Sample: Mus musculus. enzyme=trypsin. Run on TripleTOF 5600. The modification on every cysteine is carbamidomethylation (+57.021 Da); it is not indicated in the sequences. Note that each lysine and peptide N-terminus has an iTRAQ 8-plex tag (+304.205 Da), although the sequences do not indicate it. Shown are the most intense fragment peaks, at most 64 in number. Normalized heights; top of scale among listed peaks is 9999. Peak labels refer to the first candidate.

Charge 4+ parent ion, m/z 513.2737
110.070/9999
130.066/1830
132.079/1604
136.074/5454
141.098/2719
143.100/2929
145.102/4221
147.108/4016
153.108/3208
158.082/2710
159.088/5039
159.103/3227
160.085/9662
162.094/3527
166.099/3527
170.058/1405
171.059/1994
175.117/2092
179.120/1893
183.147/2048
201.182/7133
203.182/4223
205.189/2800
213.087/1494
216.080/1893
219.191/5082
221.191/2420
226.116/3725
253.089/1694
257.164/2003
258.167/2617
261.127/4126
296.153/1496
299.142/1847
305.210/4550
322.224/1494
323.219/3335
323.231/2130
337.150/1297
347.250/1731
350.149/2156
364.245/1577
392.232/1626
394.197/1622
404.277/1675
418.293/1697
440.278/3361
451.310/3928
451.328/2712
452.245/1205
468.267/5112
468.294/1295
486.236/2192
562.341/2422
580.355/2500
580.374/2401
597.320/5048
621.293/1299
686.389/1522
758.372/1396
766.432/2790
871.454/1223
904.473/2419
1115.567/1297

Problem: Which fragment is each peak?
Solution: 451.31 [y1] | 580.36 [y2] | 766.43 [y3] | 452.25 [y4(2+)] | 1115.57 [y6] | 468.27 [b1] | 597.32 [b2] | 562.34 [y2-H2O] | 440.28 [a1] | 110.07 [imm. H] | 136.07 [imm. Y] | 159.09 [imm. W] | 305.21 [cleaved tag]

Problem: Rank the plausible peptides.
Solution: YEPQLPDHWEK 0.99